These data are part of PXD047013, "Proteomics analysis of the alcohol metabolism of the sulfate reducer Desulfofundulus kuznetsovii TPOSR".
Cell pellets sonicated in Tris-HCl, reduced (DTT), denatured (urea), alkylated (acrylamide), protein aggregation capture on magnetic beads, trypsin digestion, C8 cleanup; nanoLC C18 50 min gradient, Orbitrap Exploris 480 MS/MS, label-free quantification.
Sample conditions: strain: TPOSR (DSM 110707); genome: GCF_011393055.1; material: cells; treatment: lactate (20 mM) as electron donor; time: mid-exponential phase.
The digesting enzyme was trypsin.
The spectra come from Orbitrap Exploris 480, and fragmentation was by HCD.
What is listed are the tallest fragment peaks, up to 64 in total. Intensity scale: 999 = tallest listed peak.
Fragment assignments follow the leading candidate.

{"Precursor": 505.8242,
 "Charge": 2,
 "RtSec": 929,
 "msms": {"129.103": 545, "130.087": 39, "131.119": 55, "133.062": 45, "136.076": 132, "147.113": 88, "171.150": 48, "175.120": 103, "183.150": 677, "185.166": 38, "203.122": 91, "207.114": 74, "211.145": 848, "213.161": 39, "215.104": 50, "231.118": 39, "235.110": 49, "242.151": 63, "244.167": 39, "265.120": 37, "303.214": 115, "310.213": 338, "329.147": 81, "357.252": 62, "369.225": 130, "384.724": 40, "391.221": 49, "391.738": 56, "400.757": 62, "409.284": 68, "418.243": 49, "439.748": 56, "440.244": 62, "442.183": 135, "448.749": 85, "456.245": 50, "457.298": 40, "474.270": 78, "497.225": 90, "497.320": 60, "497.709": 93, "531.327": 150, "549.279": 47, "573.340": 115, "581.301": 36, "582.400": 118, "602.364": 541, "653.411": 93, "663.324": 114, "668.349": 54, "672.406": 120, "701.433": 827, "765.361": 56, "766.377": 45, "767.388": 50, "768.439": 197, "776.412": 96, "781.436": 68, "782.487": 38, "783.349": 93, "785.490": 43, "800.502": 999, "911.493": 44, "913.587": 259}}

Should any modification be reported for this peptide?
None to report.

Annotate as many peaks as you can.
ion	m/z
y1-H2O	129.103
y1-NH3	130.087
y1	147.113
a2	183.150
internal LV-CO	185.166
b2	211.145
internal LV	213.161
y2	303.214
b3	310.213
y7^2	400.757
b4	409.284
y3	418.243
y8^2	457.298
y4	531.327
y5	602.364
y6	701.433
y7-H2O	782.487
y7	800.502
y8	913.587

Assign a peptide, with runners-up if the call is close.
PLVVALDRK - 99%

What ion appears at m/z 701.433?
That's y6 at m/z 701.433, in other words the last 6 residues (VALDRK), charge 1+.